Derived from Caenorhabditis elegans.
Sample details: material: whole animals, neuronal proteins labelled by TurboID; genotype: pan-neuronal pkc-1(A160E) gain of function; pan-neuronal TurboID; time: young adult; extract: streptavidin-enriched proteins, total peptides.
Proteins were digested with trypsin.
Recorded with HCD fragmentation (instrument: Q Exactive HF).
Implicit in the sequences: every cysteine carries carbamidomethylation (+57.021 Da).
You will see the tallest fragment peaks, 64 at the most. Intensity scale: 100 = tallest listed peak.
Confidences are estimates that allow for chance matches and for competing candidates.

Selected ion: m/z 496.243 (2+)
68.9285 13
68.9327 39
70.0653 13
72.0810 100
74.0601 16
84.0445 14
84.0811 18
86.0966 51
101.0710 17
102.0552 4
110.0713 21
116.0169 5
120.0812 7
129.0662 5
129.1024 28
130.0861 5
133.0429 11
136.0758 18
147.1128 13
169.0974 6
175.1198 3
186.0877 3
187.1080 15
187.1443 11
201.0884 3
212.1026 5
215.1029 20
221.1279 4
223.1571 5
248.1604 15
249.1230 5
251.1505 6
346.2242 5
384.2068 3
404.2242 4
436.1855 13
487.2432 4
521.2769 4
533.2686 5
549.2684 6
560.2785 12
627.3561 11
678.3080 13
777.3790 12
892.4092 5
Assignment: VDVEICEK
How sure: 99%
Competing matches: none
Formula: C41H70N10O16S; Share of listed intensity explained: 55%; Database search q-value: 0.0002; Source protein: Thioredoxin-like protein (txl-1, G5EES9); Location: 58-65; Species: Caenorhabditis elegans; Measured neutral mass: 990.471 Da; Order taken from the database: C6-E7
Labelled peaks: {"imm. V": 72.0810, "imm. L/I": 86.0966, "y1-H2O": 129.1024, "b2": 215.1029, "imm. K-NH3": 84.0811, "a2": 187.1080, "imm. E-H2O": 84.0445, "y3": 436.1855, "y1": 147.1128, "y5": 678.3080, "y6": 777.3790, "imm. C(cam)": 133.0429, "y4": 549.2684, "y7": 892.4092, "y1-NH3": 130.0861, "imm. E": 102.0552}